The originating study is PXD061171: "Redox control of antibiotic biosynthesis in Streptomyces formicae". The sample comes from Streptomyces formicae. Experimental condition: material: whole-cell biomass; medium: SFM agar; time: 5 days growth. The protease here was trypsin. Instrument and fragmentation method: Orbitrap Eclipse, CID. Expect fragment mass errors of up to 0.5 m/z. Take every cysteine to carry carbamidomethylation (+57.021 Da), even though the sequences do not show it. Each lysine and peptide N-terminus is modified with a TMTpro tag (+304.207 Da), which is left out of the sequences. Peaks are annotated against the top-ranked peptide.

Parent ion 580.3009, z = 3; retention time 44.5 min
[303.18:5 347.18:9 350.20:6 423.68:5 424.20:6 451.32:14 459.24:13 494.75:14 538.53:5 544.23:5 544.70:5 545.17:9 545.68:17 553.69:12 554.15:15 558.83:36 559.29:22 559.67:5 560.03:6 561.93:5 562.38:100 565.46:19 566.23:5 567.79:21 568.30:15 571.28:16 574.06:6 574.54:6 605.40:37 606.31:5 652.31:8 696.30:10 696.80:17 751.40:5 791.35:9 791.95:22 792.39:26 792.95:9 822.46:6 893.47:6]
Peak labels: [(451.32, "y3 +IYR"), (565.46, "y4 +N"), (652.31, "y5 +S"), (751.40, "y6 +V"), (822.46, "y7 +A"), (893.47, "y8 +A"), (571.28, "b2 +HE"), (350.20, "b3++ +Q"), (423.68, "b4++ +M(+15.99)"), (459.24, "b5++ +A"), (494.75, "b6++ +A"), (544.23, "b7++ +V")]
Candidate sequences: {"HEQM(+15.99)AAVSNIYR": "confident"}
Matched intensity: 21%
Observed mass: 1737.881 Da
Order not fixed by the main ion series: H1-E2, I10-R12